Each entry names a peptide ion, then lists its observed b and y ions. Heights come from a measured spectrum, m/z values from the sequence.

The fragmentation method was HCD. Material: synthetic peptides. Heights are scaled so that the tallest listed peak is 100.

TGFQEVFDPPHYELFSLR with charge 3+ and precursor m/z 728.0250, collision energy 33
    629.833 | 100 "y10^2"
    532.780 | 18 "y8^2"
    1258.658 | 11 "y10"
    581.306 | 11 "y9^2"
    927.493 | 9 "y7"
    810.414 | 7 "y13^2"
    175.119 | 7 "y1"
    306.145 | 6 "b3"
    874.936 | 6 "y14^2"
    1161.605 | 6 "y9"
    760.880 | 6 "y12^2"
    764.430 | 5 "y6"
    687.346 | 5 "y11^2"
    1064.552 | 5 "y8"
    434.203 | 4 "b4"
    159.076 | 4 "b2"
    563.246 | 4 "b5"
    288.203 | 3 "y2"
    635.388 | 2 "y5"
    375.235 | 2 "y3"
    662.314 | 2 "b6"
    1373.685 | 2 "y11"
    522.303 | 1 "y4"
    938.965 | 1 "y15^2"
    1520.753 | 1 "y12"
    1012.499 | 1 "y16^2"
    924.410 | 1 "b8"

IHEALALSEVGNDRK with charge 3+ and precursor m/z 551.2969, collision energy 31
    589.305 | 100 "y5"
    701.370 | 79 "y13^2"
    635.351 | 58 "b6"
    251.150 | 54 "b2"
    904.448 | 46 "y8"
    688.374 | 41 "y6"
    147.113 | 25 "y1"
    452.728 | 24 "y8^2"
    748.435 | 23 "b7"
    344.690 | 22 "y6^2"
    303.214 | 21 "y2"
    564.314 | 21 "b5"
    964.510 | 17 "b9"
    636.849 | 15 "y12^2"
    769.900 | 14 "y14^2"
    601.330 | 12 "y11^2"
    1017.532 | 11 "y9"
    295.156 | 11 "y5^2"
    380.193 | 10 "b3"
    509.270 | 10 "y9^2"
    226.119 | 7 "b4^2"

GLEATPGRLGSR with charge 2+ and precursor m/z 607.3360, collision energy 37
    175.119 | 100 "y1"
    171.113 | 93 "b2"
    457.762 | 84 "y9^2"
    300.155 | 58 "b3"
    371.720 | 48 "y7^2"
    371.193 | 44 "b4"
    742.432 | 30 "y7"
    782.416 | 26 "b8"
    432.257 | 25 "y4"
    1039.553 | 24 "b11"
    522.283 | 15 "y10^2"
    319.172 | 9 "y3"
    422.243 | 7 "y8^2"

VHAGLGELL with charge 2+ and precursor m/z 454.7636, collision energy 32
    664.341 | 100 "b7"
    132.102 | 61 "y1"
    237.135 | 31 "b2"
    535.299 | 23 "b6"
    478.277 | 21 "b5"
    245.186 | 20 "y2"
    777.425 | 20 "b8"
    308.172 | 19 "b3"
    365.193 | 11 "b4"
    332.674 | 2 "b7^2"

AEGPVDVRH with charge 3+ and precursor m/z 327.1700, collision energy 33
    411.246 | 100 "y3"
    526.273 | 89 "y4"
    625.342 | 47 "y5"
    156.077 | 42 "y1"
    201.087 | 17 "b2"
    312.178 | 17 "y2"
    361.701 | 14 "y6^2"
    206.127 | 12 "y3^2"
    390.212 | 9 "y7^2"
    722.394 | 4 "y6"
    258.108 | 4 "b3"
    263.640 | 4 "y4^2"
    313.174 | 2 "y5^2"
    779.416 | 1 "y7"

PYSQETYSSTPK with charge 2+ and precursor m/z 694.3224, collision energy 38
    244.166 | 100 "y2"
    261.123 | 67 "b2"
    1127.521 | 52 "y10"
    147.113 | 41 "y1"
    519.277 | 30 "y5"
    345.213 | 27 "y3"
    912.431 | 26 "y8"
    682.341 | 19 "y6"

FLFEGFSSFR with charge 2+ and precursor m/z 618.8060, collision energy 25
    976.452 | 100 "y8"
    261.160 | 75 "b2"
    700.341 | 72 "y6"
    829.384 | 45 "y7"
    488.730 | 37 "y8^2"
    408.228 | 17 "b3"
    175.119 | 14 "y1"
    643.320 | 13 "y5"
    496.251 | 13 "y4"
    409.219 | 8 "y3"
    545.272 | 6 "y9^2"

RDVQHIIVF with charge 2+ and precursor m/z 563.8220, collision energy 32
    375.206 | 100 "b6^2"
    318.664 | 98 "b5^2"
    636.321 | 64 "b5"
    431.748 | 41 "b7^2"
    749.405 | 18 "b6"
    499.262 | 17 "b4"
    862.489 | 10 "b7"
    481.283 | 8 "b8^2"
    265.155 | 8 "y2"
    166.086 | 7 "y1"
    961.558 | 1 "b8"
    272.135 | 1 "b2"

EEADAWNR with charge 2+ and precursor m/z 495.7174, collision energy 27
    732.342 | 100 "y6"
    475.241 | 95 "y3"
    546.278 | 95 "y4"
    661.305 | 79 "y5"
    289.162 | 52 "y2"
    259.092 | 24 "b2"
    175.119 | 12 "y1"
    366.675 | 8 "y6^2"
    861.385 | 5 "y7"
    273.643 | 3 "y4^2"
    330.130 | 2 "b3"
    331.156 | 1 "y5^2"
    445.157 | 1 "b4"

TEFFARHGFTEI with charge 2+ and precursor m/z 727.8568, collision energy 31
    231.098 | 100 "b2"
    662.309 | 77 "b11^2"
    612.812 | 47 "y10^2"
    547.264 | 44 "b9^2"
    930.479 | 35 "y8"
    1077.548 | 32 "y9"
    1224.616 | 31 "y10"
    378.166 | 26 "b3"
    473.730 | 26 "b8^2"
    1093.521 | 24 "b9"
    597.788 | 22 "b10^2"
    752.373 | 18 "b6"
    889.432 | 14 "b7"
    859.442 | 13 "y7"
    946.453 | 12 "b8"
    703.341 | 11 "y6"
    525.234 | 11 "b4"
    677.333 | 10 "y11^2"
    1194.569 | 8 "b10"

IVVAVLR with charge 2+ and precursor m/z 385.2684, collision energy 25
    557.377 | 100 "y5"
    213.160 | 29 "b2"
    458.309 | 24 "y4"
    656.445 | 12 "y6"
    387.271 | 6 "y3"
    175.119 | 3 "y1"
    279.192 | 2 "y5^2"
    312.228 | 2 "b3"
    288.203 | 2 "y2"
    383.265 | 1 "b4"
    328.726 | 1 "y6^2"
    482.334 | 1 "b5"
    229.658 | 1 "y4^2"

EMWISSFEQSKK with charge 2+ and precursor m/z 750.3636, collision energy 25
    940.473 | 100 "y8"
    620.322 | 57 "y10^2"
    1053.557 | 43 "y9"
    447.170 | 42 "b3"
    853.441 | 24 "y7"
    1239.637 | 19 "y10"
    261.090 | 16 "b2"
    685.842 | 11 "y11^2"
    766.409 | 11 "y6"
    560.254 | 10 "b4"
    619.341 | 6 "y5"
    362.240 | 6 "y3"
    527.282 | 5 "y9^2"
    490.298 | 5 "y4"
    147.113 | 5 "y1"
    647.286 | 3 "b5"
    470.740 | 3 "y8^2"
    275.208 | 2 "y2"
    1353.614 | 2 "b11"
    1010.429 | 1 "b8"
    734.318 | 1 "b6"
    1138.487 | 1 "b9"
    1225.519 | 1 "b10"
    881.386 | 1 "b7"
    1370.677 | 1 "y11"